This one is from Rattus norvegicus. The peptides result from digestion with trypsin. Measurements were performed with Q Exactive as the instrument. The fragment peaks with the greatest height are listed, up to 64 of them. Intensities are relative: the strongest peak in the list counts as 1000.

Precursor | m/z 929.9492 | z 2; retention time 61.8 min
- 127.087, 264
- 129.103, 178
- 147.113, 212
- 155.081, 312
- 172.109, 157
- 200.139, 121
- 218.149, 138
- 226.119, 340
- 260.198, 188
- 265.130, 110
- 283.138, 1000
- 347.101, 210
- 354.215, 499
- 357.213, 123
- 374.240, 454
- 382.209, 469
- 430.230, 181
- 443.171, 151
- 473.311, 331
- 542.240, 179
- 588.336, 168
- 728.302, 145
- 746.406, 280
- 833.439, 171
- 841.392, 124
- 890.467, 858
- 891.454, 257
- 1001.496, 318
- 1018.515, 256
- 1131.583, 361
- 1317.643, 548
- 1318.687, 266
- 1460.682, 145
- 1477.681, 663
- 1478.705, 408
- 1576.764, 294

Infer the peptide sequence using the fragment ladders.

The 2+ precursor at m/z 929.9492 corresponds to a neutral mass of 1857.884 Da.

y series (read from the C-terminus; start 19.018, water plus a proton):
y1 147.113: +128.095 = K
y2 260.198: +113.085 = L/I
y3 374.240: +114.042 = N
y4 473.311: +99.071 = V
y5 588.336: +115.025 = D
y7 746.406: +158.070 = a gap that may be A + S, or G + T (this step gives no order)
y8 833.439: +87.033 = S
y9 890.467: +57.028 = G
y10 1018.515: +128.048 = Q
y11 1131.583: +113.068 = L/I
y? 1317.643: +186.060 = a gap that may be W, or A + D, or E + G (this step gives no order)
y? 1477.681: +160.038 = C(+57.02)
y? 1576.764: +99.083 = V
Subtracting the last y ion from MH+: 282.13 = a stretch that the mass alone does not identify

Reading from the N-terminal end, the b series starts at a proton (1.007):
b2 155.081: +154.074 = a gap that may be G + P (this step gives no order)
b3 283.138: +128.057 = Q
b4 382.209: +99.071 = V
b5 542.240: +160.031 = C(+57.02)
b? 728.302: +186.062 = a gap that may be W, or A + D, or E + G (this step gives no order)
b? 841.392: +113.090 = L/I

So far the sequence reads <gap 154.074>QVC(cam)<gap 186.062>LQGS<gap 158.070>DVNLK, with masses in place of the unread parts. Each L may be isoleucine.

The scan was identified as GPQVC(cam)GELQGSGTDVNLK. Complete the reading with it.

154.074 Da is GP, whose residues add up to 154.074.
186.062 Da is GE, whose residues add up to 186.064.
158.070 Da is GT, whose residues add up to 158.069.
Calculated mass 1857.889 Da; observed 1857.884 Da.

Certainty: 99%
Peak annotations: {"127.087": "a2", "129.103": "y1-H2O", "147.113": "y1", "155.081": "b2", "226.119": "internal PQ", "260.198": "y2", "265.130": "b3-H2O", "283.138": "b3", "347.101": "internal C(cam)GE", "354.215": "a4", "357.213": "y3-NH3", "374.240": "y3", "382.209": "b4", "473.311": "y4", "542.240": "b5", "588.336": "y5", "728.302": "b7", "746.406": "y7", "833.439": "y8", "841.392": "b8", "890.467": "y9", "1001.496": "y10-NH3", "1018.515": "y10", "1131.583": "y11", "1317.643": "y13", "1460.682": "y14-NH3", "1477.681": "y14", "1576.764": "y15"}